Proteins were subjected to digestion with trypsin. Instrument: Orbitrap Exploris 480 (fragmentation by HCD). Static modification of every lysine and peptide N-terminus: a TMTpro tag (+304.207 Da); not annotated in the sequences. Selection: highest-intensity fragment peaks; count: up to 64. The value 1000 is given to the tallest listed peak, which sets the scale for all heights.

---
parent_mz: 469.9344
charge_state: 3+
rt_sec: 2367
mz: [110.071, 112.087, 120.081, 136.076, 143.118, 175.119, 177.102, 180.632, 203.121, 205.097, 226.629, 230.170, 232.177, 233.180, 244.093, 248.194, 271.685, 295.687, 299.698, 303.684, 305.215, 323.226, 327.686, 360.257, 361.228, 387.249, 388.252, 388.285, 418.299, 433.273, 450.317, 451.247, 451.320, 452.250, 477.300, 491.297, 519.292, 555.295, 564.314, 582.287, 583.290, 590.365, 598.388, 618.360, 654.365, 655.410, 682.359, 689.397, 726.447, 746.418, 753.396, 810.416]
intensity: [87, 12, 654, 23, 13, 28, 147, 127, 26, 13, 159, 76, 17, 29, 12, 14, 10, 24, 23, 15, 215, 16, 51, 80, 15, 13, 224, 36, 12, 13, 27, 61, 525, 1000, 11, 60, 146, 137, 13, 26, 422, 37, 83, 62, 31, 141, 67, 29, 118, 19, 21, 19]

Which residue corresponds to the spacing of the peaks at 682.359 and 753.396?
Peak-to-peak difference 71.037; matches alanine (A), residue mass 71.037.

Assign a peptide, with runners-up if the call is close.
- M[Oxidation]MVAGFK | 0.99

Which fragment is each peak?
452.250 (b1), 120.081 (imm. F), 451.320 (y1), 583.290 (b2), 305.215 (tag ion), 177.102 (internal GF-CO), 519.292 (b2-CH4SO), 655.410 (y3), 555.295 (a2), 726.447 (y4), 598.388 (y2), 682.359 (b3), 618.360 (b3-CH4SO), 654.365 (a3), 689.397 (b4-CH4SO), 299.698 (y2++), 753.396 (b4), 746.418 (b5-CH4SO), 810.416 (b5), 205.097 (internal GF)

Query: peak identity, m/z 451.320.
The annotation at m/z 451.320 is y1, which stands for the last residue (K), charge 1+.

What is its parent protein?
Heterogeneous nuclear ribonucleoprotein U (HNRNPU, Q00839), residues 537 to 543.

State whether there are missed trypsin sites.
None present.

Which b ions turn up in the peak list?
b1, b2, b3, b4 and b5.